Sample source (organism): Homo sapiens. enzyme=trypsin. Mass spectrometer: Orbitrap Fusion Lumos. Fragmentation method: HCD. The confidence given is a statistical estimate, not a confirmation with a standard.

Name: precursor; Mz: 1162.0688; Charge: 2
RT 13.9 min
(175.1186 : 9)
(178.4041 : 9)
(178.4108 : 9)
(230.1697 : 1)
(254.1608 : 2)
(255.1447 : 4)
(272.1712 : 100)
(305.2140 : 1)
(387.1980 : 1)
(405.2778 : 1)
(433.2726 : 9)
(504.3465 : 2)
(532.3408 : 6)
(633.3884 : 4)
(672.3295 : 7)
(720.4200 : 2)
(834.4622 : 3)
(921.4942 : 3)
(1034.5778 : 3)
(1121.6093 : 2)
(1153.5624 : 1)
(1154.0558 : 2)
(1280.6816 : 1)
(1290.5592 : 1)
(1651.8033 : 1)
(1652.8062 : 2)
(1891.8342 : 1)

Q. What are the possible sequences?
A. {"[+304.2071]-QVTSNSLSGTQEDGLDDPR": "near certain"}

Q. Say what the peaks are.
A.
- 175.1186: y(1)
- 272.1712: y(2)
- 387.1980: y(3)
- 672.3295: y(6)
- 433.2726: b(1)
- 532.3408: b(2)
- 633.3884: b(3)
- 720.4200: b(4)
- 834.4622: b(5)
- 921.4942: b(6)
- 1034.5778: b(7)
- 1121.6093: b(8)
- 1651.8033: b(13)
- 254.1608: y(2)-H2O
- 255.1447: y(2)-NH3
- 405.2778: a(1)
- 504.3465: a(2)
- 1153.5624: precursor-NH3++
- 305.2140: tag ion
- 1154.0558: precursor-NH3++ iso1

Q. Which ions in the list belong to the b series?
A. b1, b2, b3, b4, b5, b6, b7, b8 and b13.

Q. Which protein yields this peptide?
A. Alpha-2-macroglobulin receptor-associated protein (LRPAP1, P30533), residues 132 to 150.